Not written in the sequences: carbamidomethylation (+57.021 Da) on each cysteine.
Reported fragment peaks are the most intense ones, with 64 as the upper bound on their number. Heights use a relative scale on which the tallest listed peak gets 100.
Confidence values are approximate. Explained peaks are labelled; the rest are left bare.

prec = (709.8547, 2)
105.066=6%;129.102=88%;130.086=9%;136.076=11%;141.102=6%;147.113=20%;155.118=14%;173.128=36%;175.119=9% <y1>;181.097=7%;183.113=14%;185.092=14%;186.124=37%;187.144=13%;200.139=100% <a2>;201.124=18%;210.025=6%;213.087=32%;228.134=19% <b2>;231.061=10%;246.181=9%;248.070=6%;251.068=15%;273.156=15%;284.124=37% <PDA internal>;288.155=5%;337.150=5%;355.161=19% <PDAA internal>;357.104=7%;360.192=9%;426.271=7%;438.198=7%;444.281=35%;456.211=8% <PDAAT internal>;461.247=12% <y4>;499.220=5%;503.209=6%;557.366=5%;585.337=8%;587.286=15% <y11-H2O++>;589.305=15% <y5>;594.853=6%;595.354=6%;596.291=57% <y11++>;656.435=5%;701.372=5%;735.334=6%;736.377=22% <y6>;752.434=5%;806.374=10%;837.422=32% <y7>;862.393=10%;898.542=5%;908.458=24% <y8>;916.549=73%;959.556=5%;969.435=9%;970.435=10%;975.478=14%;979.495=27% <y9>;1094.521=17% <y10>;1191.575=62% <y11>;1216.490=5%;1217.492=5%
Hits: {"NIPDAATFQTNAR": "99%"}
Elemental formula: C60H95N19O21; Theoretical neutral mass: 1417.6950 Da; Explained intensity: 42%; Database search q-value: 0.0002; Protein match: Rhodanese domain-containing protein (PLOB_00043910, A0ABN8PK52); Residues: 69-81; Taxon: Porites lobata; Neutral mass: 1417.695 Da; Order not fixed by the main ion series: N1-I2, T10-A12
Probable second peptide in the scan: DDSGKPYVLPTVK, charge 2, m/z 709.88; its peaks: y1 147.113, b2 231.061, y2 246.181, y4 444.281, b5 503.209, y5 557.366, y6 656.435, b8 862.393, y8 916.549, b9 975.478

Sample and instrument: The sample was taken from Porites lobata. Protease used: trypsin. Instrument = Q Exactive; fragmentation = HCD.